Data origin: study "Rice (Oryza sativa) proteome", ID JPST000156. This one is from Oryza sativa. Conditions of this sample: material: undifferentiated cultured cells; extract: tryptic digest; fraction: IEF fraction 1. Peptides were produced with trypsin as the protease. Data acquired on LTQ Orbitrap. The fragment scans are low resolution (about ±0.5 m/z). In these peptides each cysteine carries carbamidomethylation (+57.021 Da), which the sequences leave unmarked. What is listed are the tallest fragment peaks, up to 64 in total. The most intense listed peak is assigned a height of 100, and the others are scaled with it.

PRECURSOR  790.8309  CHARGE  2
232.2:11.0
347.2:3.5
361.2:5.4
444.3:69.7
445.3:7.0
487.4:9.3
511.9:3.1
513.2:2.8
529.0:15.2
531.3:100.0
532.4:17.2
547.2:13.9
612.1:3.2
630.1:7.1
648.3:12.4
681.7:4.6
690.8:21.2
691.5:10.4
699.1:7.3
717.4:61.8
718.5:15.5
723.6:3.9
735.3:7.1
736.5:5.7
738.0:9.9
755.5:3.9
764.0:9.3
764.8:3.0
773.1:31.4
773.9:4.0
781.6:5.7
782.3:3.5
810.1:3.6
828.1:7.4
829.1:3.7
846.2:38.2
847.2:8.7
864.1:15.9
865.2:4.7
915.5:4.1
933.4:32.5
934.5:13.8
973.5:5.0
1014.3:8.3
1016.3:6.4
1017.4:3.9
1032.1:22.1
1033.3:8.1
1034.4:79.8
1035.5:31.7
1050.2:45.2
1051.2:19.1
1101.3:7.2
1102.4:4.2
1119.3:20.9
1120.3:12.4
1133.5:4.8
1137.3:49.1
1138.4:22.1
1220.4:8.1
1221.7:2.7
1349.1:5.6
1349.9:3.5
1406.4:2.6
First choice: AECSVTSEWSPDGR, very high, 99%
PTMs: only the fixed ones
Chemical formula: C64H97N19O26S
Bonds covered: 13 of 13
Residues whose order the peaks leave open: none
Peak identities: 232.2 (y(2)+) | 347.2 (y(3)+) | 361.2 (b(3)+) | 444.3 (y(4)+) | 445.3 (y(4)+ 13C) | 513.2 (y(5)-H2O+) | 531.3 (y(5)+) | 532.4 (y(5)+ 13C) | 547.2 (b(5)+) | 630.1 (b(6)-H2O+) | 648.3 (b(6)+) | 690.8 (y(12)++) | 717.4 (y(6)+) | 718.5 (y(6)+ 13C) | 735.3 (b(7)+) | 755.5 (y(13)++) | 846.2 (y(7)+) | 847.2 (y(7)+ 13C) | 864.1 (b(8)+) | 865.2 (b(8)+ 13C) | 915.5 (y(8)-H2O+) | 933.4 (y(8)+) | 934.5 (y(8)+ 13C) | 1034.4 (y(9)+) | 1035.5 (y(9)+ 13C) | 1050.2 (b(9)+) | 1051.2 (b(9)+ 13C) | 1119.3 (b(10)-H2O+) | 1120.3 (b(10)-H2O+ 13C) | 1133.5 (y(10)+) | 1137.3 (b(10)+) | 1138.4 (b(10)+ 13C) | 1220.4 (y(11)+) | 1406.4 (b(13)+)